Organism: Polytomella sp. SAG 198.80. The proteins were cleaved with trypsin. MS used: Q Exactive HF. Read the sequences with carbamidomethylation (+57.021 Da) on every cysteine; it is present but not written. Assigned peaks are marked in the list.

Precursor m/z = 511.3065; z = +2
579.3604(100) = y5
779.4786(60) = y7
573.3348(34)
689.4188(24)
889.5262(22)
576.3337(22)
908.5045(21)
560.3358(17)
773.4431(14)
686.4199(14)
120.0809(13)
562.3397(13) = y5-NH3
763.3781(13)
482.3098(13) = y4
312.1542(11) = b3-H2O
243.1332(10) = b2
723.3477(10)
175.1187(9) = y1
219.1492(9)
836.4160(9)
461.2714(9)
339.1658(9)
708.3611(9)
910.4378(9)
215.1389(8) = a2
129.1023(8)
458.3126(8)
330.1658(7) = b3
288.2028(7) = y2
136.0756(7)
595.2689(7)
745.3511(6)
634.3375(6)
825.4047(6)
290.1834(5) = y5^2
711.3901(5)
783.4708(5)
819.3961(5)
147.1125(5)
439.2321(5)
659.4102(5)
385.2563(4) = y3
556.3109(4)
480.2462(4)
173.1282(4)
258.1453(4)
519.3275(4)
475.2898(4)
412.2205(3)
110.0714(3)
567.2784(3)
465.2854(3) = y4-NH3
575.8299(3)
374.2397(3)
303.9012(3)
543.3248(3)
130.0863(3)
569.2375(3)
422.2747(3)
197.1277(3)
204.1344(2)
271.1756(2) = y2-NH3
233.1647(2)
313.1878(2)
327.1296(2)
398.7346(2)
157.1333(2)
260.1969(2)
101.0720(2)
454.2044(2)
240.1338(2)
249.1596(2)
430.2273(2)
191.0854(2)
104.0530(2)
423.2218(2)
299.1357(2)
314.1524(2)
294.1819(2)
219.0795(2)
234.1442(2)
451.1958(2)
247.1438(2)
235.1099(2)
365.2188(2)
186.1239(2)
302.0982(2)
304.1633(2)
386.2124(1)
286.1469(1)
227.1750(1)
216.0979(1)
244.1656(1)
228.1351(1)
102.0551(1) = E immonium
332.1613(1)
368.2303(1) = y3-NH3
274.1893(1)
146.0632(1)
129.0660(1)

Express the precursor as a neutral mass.
It comes to 1020.598 Da, via (m/z − 1.00728) × 2.

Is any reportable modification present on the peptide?
No, none to report.

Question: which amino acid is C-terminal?
Arginine [R].

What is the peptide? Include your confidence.
IESLPPPLR
Confidence in the match: 99%

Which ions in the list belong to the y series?
y1, y2, y3, y4, y5 and y7.